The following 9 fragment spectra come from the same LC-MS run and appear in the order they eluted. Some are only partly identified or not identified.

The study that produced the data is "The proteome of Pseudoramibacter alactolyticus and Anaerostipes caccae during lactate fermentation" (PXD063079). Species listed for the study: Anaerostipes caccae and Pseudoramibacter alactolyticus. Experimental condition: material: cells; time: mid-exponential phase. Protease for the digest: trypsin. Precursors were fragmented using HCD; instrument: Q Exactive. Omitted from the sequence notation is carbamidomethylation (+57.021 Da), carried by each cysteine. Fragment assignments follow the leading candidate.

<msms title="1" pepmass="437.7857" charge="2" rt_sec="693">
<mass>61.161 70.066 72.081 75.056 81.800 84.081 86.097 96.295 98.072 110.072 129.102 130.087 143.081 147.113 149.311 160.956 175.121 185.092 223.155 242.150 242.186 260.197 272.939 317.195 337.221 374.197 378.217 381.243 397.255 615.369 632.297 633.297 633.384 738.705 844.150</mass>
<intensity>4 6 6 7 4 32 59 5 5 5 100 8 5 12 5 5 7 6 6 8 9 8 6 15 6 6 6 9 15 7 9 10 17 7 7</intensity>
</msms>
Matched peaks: y1-H2O (129.102) | immonium L/I (86.097) | immonium K-NH3 (84.081) | y5 (633.384) | y5^2 (317.195) | y3 (397.255) | y1 (147.113) | y6^2 (381.243) | b2 (242.186) | y2 (260.197) | y1-NH3 (130.087) | b5 (615.369) | immonium V (72.081) | immonium H (110.072)
ID: IKHVHLK (prob. 80%)

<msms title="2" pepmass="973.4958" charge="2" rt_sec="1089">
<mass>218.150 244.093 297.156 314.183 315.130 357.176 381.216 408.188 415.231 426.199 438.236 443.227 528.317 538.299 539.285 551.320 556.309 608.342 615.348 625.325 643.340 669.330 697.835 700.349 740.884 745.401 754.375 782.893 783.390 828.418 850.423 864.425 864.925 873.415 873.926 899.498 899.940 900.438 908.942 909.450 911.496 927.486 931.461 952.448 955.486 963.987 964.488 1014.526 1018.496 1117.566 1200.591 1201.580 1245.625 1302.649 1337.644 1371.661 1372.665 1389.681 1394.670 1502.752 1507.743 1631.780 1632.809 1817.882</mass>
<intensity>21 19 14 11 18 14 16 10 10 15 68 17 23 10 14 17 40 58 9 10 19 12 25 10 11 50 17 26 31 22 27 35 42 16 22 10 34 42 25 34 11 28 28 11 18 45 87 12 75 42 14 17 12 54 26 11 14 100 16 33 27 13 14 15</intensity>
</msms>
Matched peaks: no ion series assigned
ID: no confident match

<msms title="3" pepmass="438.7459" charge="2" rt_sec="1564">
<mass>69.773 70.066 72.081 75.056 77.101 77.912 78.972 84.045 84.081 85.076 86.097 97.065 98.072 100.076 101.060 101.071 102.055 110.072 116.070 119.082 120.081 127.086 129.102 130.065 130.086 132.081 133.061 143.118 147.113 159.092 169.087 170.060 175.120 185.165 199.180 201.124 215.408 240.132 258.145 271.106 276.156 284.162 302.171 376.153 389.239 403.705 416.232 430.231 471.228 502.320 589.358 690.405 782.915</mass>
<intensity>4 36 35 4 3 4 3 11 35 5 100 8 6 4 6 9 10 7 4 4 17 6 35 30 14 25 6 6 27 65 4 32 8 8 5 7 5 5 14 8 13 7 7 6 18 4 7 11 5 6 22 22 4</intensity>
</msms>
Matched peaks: immonium L/I (86.097) | immonium W (159.092) | y1-H2O (129.102) | immonium K-NH3 (84.081) | y1 (147.113) | y5 (589.358) | y6 (690.405) | y3 (389.239) | y2-H2O (258.145) | y1-NH3 (130.086) | y2 (276.156) | precursor-NH3^2 (430.231) | immonium E-H2O (84.045) | immonium E (102.055) | internal TSI-H2O (284.162) | internal TSI (302.171) | internal SI (201.124) | y4 (502.320)
ID: WTSILEK (prob. 98%)

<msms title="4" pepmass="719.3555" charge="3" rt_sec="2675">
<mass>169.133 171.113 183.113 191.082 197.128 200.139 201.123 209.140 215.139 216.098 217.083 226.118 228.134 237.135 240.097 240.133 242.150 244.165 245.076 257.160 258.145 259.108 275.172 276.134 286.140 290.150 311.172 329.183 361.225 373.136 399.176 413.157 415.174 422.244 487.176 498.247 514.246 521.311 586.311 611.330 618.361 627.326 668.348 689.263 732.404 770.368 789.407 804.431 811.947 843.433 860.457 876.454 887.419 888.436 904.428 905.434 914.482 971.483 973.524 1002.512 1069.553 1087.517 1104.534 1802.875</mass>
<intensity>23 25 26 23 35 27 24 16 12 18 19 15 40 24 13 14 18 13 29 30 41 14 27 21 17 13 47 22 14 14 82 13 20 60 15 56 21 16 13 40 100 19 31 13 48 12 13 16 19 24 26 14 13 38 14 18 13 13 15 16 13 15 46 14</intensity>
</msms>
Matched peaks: no ion series assigned
ID: unknown

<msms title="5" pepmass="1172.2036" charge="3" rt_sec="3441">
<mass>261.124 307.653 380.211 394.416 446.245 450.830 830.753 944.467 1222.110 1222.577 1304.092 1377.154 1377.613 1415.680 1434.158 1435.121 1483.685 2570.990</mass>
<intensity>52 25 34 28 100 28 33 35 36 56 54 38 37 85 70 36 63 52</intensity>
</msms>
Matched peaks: y4 (446.245) | y12 (1415.680) | y23^2 (1434.158) | y24^2 (1483.685) | a3 (261.124) | y22^2 (1377.154)
ID: SSNPYVNFYWDYYSQGKPCHVDITFPAMK (prob. 60%)

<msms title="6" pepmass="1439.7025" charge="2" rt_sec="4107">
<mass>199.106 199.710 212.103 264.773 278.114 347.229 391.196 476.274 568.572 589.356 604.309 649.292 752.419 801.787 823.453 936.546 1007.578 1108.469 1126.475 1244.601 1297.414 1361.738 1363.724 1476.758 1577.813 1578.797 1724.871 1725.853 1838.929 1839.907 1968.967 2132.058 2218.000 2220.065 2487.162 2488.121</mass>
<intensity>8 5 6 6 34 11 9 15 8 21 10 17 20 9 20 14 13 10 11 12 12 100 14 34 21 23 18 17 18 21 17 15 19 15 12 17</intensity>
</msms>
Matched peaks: no ion series assigned
ID: no confident match

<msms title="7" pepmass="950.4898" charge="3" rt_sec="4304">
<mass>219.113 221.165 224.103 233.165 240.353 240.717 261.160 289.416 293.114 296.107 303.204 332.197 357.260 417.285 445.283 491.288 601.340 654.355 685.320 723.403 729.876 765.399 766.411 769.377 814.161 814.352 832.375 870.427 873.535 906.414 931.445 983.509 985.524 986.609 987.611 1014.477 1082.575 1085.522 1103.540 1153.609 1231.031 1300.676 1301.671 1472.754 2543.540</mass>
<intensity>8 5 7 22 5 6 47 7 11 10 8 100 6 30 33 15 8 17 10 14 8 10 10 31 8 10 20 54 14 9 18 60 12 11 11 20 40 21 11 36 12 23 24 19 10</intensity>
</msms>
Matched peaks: no ion series assigned
ID: none found
Part of the spectrum fits: FLAIPSTSGTATEVTAFAVITDYSSGIK (3+), giving b2 (261.160) | b3 (332.197) | b4 (445.283) | y7 (769.377) | y9 (983.509) | y10 (1082.575) | y11 (1153.609) | y12 (1300.676) | y14 (1472.754)

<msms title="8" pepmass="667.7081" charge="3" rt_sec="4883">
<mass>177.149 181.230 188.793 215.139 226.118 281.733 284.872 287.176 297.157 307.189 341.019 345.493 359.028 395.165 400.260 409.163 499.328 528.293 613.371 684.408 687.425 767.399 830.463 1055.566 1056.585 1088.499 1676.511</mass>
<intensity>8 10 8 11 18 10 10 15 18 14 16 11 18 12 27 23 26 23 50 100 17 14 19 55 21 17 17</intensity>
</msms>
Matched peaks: no ion series assigned
ID: no reliable match

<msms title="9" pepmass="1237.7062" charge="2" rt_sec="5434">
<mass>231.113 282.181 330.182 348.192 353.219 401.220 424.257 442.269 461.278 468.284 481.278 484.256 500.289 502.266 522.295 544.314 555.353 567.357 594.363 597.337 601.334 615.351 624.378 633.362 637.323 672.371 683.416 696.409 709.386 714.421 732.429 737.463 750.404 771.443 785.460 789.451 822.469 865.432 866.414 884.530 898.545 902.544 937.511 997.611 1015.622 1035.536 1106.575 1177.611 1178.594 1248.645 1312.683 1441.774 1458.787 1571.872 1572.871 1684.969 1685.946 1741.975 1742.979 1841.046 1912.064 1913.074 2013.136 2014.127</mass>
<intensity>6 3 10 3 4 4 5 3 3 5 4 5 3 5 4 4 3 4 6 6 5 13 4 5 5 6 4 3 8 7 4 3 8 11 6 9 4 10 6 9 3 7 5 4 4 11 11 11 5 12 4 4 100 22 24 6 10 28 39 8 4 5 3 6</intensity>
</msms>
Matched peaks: no ion series assigned
ID: no reliable match